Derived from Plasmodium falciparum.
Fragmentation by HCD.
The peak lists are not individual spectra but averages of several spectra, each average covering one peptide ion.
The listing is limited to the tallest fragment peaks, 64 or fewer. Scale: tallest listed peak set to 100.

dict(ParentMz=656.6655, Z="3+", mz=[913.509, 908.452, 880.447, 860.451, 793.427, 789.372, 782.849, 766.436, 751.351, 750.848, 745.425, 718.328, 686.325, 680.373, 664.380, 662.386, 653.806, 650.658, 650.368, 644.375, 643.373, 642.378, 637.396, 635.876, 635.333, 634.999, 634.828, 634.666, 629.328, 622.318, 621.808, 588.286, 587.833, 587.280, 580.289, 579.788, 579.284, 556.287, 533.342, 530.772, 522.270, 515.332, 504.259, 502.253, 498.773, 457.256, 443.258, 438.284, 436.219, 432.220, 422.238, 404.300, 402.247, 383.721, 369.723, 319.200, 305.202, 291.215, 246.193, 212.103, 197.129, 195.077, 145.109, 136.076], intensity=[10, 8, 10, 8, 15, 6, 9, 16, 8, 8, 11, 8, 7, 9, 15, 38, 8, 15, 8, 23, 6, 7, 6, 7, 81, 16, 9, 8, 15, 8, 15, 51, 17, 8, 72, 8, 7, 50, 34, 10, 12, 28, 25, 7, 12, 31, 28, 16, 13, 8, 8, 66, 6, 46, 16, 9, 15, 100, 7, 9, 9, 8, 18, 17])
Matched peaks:
  291.215 y1
  404.300 y2
  533.342 y3
  662.386 y4
  793.427 y5
  908.452 y6
  637.396 b3
  319.200 b3(2+)
  766.436 b4
  383.721 b4(2+)
  913.509 b5
  457.256 b5(2+)
  530.772 b6(2+)
  588.286 b7(2+)
  653.806 b8(2+)
  718.328 b9(2+)
  782.849 b10(2+)
  515.332 y3-18
  644.375 y4-18
  579.284 b7-18(2+)
  635.333 p-64(3+)
  650.658 p-18(3+)
  136.076 Imm-Y
  145.109 intact tag
  579.788 b7-18(2+)+i
ID: (itraq4)-GK(itraq4)YEFM(ox)DMEEIK(itraq4)
ID confidence: 0.99
Mods: an iTRAQ 4-plex tag on the N-terminus, an iTRAQ 4-plex tag on K2, oxidation on M6 and an iTRAQ 4-plex tag on K12; Formula: C79[13C]9H138N17[15N]3O26S2; Cleavages seen: 9 of 11; Residues the ladder does not order: G1-Y3